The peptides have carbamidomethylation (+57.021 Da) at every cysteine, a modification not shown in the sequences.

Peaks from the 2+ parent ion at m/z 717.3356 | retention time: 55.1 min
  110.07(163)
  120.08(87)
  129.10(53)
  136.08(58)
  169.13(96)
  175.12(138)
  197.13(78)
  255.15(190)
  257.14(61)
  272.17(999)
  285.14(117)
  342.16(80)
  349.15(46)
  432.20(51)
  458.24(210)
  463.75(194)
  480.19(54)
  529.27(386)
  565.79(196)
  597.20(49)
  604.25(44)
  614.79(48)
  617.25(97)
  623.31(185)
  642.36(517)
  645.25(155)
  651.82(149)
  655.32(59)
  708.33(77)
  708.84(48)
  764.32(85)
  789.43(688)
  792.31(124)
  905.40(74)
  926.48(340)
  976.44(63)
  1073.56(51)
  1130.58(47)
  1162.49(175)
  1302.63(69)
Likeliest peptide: MGN(deam)GFHFLAGEPR (high)
Modified residues: deamidation on N3
Chemical formula: C64H92N18O18S
Calculated mass: 1432.6558 Da
Error: +0.6 ppm
Cleavages seen: 11 of 12
Protein match: Complement component C6 (C6, P13671)
Position in protein: 193-205
Observed mass: 1432.657 Da
Stretches of unproven order: G10-E11
Fragment ions:
175.12  y1+
272.17  y2+
458.24  y4+
529.27  y5+
642.36  y6+
789.43  y7+
926.48  y8+
463.75  y8++
1073.56  y9+
1130.58  y10+
565.79  y10++
623.31  y11++
1302.63  y12+
651.82  y12++
645.25  b6+
792.31  b7+
905.40  b8+
976.44  b9+
1162.49  b11+
255.15  y2-NH3+
614.79  y11-NH3++
617.25  a6+
764.32  a7+
708.33  prec-H2O++
257.14  int FH-CO
285.14  int FH
342.16  int GFH
110.07  H immonium
120.08  F immonium

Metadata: The origin of the sample is Homo sapiens. Dissociation method: HCD.